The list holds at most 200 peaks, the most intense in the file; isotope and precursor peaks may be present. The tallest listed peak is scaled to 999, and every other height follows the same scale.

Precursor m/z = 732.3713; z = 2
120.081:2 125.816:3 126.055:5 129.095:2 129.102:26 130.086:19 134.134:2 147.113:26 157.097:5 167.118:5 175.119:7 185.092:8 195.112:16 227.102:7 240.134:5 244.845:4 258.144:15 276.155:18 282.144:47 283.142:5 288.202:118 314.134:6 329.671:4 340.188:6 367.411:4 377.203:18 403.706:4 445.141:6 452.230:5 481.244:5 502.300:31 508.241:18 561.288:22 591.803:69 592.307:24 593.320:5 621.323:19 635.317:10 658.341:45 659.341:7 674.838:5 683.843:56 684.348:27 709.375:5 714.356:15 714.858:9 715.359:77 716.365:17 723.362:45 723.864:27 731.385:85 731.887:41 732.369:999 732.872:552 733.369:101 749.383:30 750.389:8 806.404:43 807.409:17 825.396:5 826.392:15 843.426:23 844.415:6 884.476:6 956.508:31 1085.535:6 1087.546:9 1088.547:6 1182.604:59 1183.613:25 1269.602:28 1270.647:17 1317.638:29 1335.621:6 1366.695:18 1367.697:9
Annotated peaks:
147.113 → y1 +K
276.155 → y2 +E
377.203 → y3 +T
561.288 → y5 +PS
658.341 → y6 +P
715.359 → y7 +G
843.426 → y8 +Q
956.508 → y9 +L
1085.535 → y10 +E
1182.604 → y11 +P
591.803 → y11++
635.317 → y12++ +S
1366.695 → y13 +P
683.843 → y13++
195.112 → b2 +PP
282.144 → b3 +S
508.241 → b5 +PE
621.323 → b6 +L
749.383 → b7 +Q
806.404 → b8 +G
1087.546 → b11 +PPS
1317.638 → b13 +TE
129.102 → y1-H2O
130.086 → y1-NH3
258.144 → y2-H2O
825.396 → y8-H2O
826.392 → y8-NH3
674.838 → y13-H2O++
167.118 → a2
723.362 → p-H2O++
732.369 → p++
157.097 → int PS-CO
185.092 → int PS
227.102 → int PE
283.142 → int QGP
314.134 → int SPE
340.188 → int PEL
592.307 → y11++ iso1
659.341 → y6 iso1
684.348 → y13++ iso1
716.365 → y7 iso1
723.864 → p-H2O++ iso1
732.872 → p++ iso1
733.369 → p++ iso2
750.389 → b7 iso1
807.409 → b8 iso1
1088.547 → b11 iso1
1183.613 → y11 iso1
1367.697 → y13 iso1
Candidates, best first:
1. PPSPELQGPPSTEK (0.99)
Calculated monoisotopic mass: 1462.7304 Da; Matched intensity: 86%; Cleavages seen: 12 of 13; Protein match: Bcl-2-like protein 12 (BCL2L12, Q9HB09); Protein positions: 109-122; Organism: Homo sapiens; Observed mass: 1462.728 Da; Order not shown by the fragments: P10-S11

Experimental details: Sample from Homo sapiens. Fragmentation was done with HCD.